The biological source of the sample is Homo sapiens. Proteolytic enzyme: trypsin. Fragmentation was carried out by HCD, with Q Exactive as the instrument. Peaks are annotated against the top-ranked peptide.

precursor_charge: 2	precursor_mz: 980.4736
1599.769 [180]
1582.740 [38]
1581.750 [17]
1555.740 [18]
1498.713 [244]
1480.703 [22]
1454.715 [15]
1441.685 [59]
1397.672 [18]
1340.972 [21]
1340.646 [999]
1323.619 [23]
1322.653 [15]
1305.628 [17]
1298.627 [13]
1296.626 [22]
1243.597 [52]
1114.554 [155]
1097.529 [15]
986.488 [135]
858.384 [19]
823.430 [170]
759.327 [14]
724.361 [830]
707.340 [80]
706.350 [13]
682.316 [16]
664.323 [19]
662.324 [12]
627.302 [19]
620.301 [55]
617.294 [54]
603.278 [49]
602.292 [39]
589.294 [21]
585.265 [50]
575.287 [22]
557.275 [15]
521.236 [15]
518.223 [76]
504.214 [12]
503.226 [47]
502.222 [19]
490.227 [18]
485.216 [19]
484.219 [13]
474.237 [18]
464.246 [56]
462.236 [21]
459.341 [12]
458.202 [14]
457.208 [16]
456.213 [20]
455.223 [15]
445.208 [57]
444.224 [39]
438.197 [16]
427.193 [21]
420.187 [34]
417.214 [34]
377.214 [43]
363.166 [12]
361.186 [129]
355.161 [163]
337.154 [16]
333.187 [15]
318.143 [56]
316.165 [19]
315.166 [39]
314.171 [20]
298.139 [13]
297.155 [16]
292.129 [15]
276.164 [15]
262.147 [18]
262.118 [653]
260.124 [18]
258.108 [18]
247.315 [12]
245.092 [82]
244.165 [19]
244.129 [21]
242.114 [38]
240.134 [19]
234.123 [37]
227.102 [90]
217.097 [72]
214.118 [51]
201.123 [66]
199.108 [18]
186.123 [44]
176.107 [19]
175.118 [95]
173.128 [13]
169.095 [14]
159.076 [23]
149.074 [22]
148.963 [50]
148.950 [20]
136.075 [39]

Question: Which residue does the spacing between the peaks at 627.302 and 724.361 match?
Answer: The residue matching the gap of 97.059 is proline (P), residue mass 97.053.

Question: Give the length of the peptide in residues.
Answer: Residues: 17.

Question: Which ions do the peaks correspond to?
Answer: immonium Y = 136.08, internal TG = 159.08, internal VT-CO = 173.13, y1+ = 175.12, internal NV-CO = 186.12, internal TP = 199.11, internal VT = 201.12, internal NV = 214.12, internal PE = 227.10, a2+ = 234.12, internal TGT-H2O = 242.11, b2-NH3+ = 245.09, internal EQ = 258.11, internal TGT = 260.12, b2+ = 262.12, y2+ = 276.16, internal QY = 292.13, internal NVT-H2O = 297.16, internal NVT = 315.17, a3+ = 333.19, internal PEQ = 355.16, b3+ = 361.19, y3+ = 377.21, b4-H2O+ = 444.22, b4-NH3+ = 445.21, b4+ = 462.24, y4+ = 464.25, b5-NH3+ = 502.22, internal PEQY = 518.22, b6-H2O+ = 602.29, b6-NH3+ = 603.28, internal PEQYV = 617.29, b6+ = 620.30, y5+ = 627.30, y6-H2O+ = 706.35, y6-NH3+ = 707.34, y6+ = 724.36, y7+ = 823.43, y8+ = 986.49, y9-NH3+ = 1097.53, y9+ = 1114.55, y10+ = 1243.60, y11-H2O+ = 1322.65, y11-NH3+ = 1323.62, y11+ = 1340.65, y12+ = 1441.69, y13-H2O+ = 1480.70, y13+ = 1498.71, y14-H2O+ = 1581.75, y14-NH3+ = 1582.74, y14+ = 1599.77

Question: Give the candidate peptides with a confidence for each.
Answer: {"FNVTGTPEQYVPYSTTR": "99%"}

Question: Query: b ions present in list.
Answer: b2, b3, b4 and b6.